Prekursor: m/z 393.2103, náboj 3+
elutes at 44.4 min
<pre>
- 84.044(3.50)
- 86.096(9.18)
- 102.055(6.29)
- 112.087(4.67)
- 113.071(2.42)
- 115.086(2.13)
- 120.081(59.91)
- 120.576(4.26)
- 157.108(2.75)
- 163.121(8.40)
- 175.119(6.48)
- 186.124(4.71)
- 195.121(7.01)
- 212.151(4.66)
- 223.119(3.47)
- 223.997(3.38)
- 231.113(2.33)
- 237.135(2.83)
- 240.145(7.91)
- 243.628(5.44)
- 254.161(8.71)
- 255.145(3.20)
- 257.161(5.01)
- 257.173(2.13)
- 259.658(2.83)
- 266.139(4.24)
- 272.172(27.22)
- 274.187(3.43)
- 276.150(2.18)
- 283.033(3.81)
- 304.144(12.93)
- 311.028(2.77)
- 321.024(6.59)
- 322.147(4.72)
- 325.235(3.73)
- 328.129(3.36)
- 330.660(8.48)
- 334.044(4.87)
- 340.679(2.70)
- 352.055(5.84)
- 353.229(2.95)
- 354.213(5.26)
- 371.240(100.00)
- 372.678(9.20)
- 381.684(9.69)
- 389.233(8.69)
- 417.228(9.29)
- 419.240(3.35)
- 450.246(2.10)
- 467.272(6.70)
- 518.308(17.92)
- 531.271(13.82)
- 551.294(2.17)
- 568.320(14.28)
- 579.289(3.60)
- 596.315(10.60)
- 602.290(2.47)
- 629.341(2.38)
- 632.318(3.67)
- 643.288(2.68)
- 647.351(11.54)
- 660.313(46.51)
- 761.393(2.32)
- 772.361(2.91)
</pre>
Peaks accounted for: [(84.044, "Imm-E-H2O"), (86.096, "Imm-L/I"), (102.055, "Imm-E"), (112.087, "Imm-R-NH3"), (120.081, "Imm-F"), (186.124, "y3²⁺"), (240.145, "b2-CH4SO"), (254.161, "PR internal"), (257.161, "y2-NH3"), (259.658, "y4²⁺"), (266.139, "b4²⁺"), (274.187, "y2"), (276.150, "a2"), (304.144, "b2"), (322.147, "b5-NH3²⁺"), (330.660, "b5²⁺"), (353.229, "y3-H2O"), (354.213, "y3-NH3"), (371.240, "y3"), (389.233, "a3"), (417.228, "b3"), (467.272, "b4-CH4SO"), (518.308, "y4"), (531.271, "b4"), (596.315, "b5-CH4SO"), (629.341, "y5-H2O"), (632.318, "a5"), (643.288, "b5-NH3"), (647.351, "y5"), (660.313, "b5"), (761.393, "y6")]
Top hit: RM[+15.9949]INEFPRV (99%)
Chemical formula: C51H84N16O14S | Calculated mass: 1176.6074 Da | Bonds covered: 6 of 8 | Protein match: Protocadherin-16 (DCHS1, Q96JQ0) | Protein positions: 3045-3053 | Protein's organism: Homo sapiens | Measured neutral mass: 1176.609 Da | Order not fixed by the main ion series: R1-M2, R8-V9

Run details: Species sampled: Homo sapiens. Experimental condition: run type: fraction series; strain: SK-N-MC expressing HLA-A*02:01; material: cells; health: Ewing sarcoma; treatment: interferon gamma; dose: 100 IU/mL; time: 24 h; extract: HLA class I peptides (bb7.2 immunoprecipitation); fraction: 1. The samples were not digested with a protease. Instrument used: Orbitrap Fusion. Fragmentation used: HCD.